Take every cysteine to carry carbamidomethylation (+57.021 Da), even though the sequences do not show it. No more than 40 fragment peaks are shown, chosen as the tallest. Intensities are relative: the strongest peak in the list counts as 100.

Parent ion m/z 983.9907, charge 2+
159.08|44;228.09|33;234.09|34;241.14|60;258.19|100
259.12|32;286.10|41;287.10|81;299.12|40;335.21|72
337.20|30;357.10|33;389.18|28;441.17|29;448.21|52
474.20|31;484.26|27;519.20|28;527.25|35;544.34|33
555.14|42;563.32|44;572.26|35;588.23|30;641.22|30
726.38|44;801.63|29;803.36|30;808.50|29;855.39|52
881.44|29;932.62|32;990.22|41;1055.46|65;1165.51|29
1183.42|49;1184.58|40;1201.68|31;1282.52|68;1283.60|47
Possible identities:
1) WVTNALVQAEEYDITSK	99%
PTMs: none; Molecular formula: C88H135N21O30; Mass error: -0.8 ppm; Share of listed intensity explained: 52%; Cleavages seen: 11 of 16; Protein match: Na-Ca exchanger/integrin-beta4 (Tery_4754, Q10VL5); Organism: Trichodesmium erythraeum; Observed mass: 1965.967 Da; Order not shown by the fragments: W1-V2, T3-A5, A9-E10, S16-K17
Peak labels: 234.09: y2; 335.21: y3; 448.21: y4; 563.32: y5; 726.38: y6; 855.39: y7; 1055.46: y9; 1183.42: y10; 1282.52: y11; 286.10: b2; 572.26: b5; 519.20: y9-H2O++; 1165.51: y10-H2O; 484.26: b4-NH3; 555.14: b5-NH3; 258.19: a2; 1184.58: y10 M+1; 1283.60: y11 M+1

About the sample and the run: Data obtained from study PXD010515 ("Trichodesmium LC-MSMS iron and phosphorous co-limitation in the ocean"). Biological source: Trichodesmium erythraeum IMS101. Sample conditions: strain: IMS101. Digestion protease: trypsin. Instrument = Orbitrap Fusion. The fragment scans are low resolution (about ±0.5 m/z).